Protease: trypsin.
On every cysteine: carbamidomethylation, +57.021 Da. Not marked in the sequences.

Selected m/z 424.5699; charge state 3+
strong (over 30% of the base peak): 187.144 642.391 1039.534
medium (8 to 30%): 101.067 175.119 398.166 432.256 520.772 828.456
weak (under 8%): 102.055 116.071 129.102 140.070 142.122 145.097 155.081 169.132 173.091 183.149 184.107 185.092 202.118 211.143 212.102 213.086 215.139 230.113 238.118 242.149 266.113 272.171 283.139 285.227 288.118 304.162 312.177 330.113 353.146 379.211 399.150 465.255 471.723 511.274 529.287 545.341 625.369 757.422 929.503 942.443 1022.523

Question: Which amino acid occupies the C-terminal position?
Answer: R, arginine.

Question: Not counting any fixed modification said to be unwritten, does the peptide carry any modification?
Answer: None.

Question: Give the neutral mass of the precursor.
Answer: Applying (m/z − 1.00728) × 3 yields 1270.688 Da.

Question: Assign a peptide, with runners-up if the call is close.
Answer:
* TIQTADPLKER, high

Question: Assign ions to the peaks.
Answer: 175.119: y1; 304.162: y2; 432.256: y3; 545.341: y4; 642.391: y5; 757.422: y6; 379.211: y6++; 828.456: y7; 929.503: y8; 465.255: y8++; 529.287: y9++; 215.139: b2; 625.369: y5-NH3; 520.772: y9-NH3++; 187.144: a2; 145.097: internal TA-CO; 155.081: internal TA-H2O; 173.091: internal TA; 183.149: internal PL-CO; 185.092: internal DP-CO; 202.118: internal QT-CO; 211.143: internal PL; 212.102: internal QT-H2O; 213.086: internal DP; 230.113: internal QT; 242.149: internal IQ; 288.118: internal TAD; 102.055: immonium E

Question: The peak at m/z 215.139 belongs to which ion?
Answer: At m/z 215.139 the ion is b2, which denotes the first 2 residues (TI), charge 1+.